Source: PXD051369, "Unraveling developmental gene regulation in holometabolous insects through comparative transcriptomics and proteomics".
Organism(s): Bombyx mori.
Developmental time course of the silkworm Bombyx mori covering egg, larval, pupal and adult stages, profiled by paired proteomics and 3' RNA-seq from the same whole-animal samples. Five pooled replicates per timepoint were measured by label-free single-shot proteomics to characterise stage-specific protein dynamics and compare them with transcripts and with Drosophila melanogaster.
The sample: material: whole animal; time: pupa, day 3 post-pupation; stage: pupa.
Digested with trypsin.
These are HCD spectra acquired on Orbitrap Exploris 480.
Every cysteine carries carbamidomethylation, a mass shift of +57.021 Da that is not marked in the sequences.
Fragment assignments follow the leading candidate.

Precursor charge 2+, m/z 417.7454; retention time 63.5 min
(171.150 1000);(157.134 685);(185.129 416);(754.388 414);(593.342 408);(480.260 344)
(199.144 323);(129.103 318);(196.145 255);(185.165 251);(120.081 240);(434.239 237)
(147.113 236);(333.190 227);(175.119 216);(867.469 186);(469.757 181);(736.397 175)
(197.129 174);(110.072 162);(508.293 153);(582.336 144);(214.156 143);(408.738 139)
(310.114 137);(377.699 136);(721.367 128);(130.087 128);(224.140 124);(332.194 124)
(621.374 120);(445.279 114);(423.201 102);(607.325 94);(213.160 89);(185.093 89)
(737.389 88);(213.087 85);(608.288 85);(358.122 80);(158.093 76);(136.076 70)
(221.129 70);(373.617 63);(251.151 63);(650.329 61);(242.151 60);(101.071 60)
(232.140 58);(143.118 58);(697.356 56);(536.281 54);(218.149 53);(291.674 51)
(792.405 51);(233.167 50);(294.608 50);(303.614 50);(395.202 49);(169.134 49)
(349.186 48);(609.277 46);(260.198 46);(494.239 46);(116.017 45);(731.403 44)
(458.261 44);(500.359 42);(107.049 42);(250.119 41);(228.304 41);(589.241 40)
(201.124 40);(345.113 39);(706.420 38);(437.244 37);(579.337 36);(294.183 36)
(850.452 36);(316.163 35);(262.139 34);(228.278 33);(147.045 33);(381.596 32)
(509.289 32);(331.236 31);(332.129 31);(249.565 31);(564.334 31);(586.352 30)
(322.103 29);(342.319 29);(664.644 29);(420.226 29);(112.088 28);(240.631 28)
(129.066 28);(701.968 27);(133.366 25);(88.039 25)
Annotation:
175.119: y1+ +R
232.140: y2+ +G
333.190: y3+ +T
480.260: y4+ +F
240.631: y4++
593.342: y5+ +L
706.420: y6+ +L
242.151: b2+ +QL
158.093: y1-NH3+
316.163: y3-NH3+
224.140: b2-H2O+
101.071: a1+
214.156: a2+
408.738: precursor-H2O++
112.088: R-NH3 immonium
120.081: F immonium
Interpretation: QLLFTGR
Conf.: secure
Lower-ranked matches: nothing close
Modified residues: none
Molecular formula: C38H63N11O10
Calculated mass: 833.4759 Da
Precursor mass error: +0.4 ppm
Backbone bonds with an ion: 6 of 6
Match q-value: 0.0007
From protein: Serpin domain-containing protein (693100, A0A8R2QXL9)
Protein positions: 438-444
Species: Bombyx mori
Observed mass: 833.476 Da
Order not shown by the fragments: none
Probably mixed in: VVIALGDHLNAK (3+), giving y1+ 147.113, b2+ 199.144, y2+ 218.149, y3+ 332.194, y4+ 445.279, y5+ 582.336, y7+ 754.388, y8+ 867.469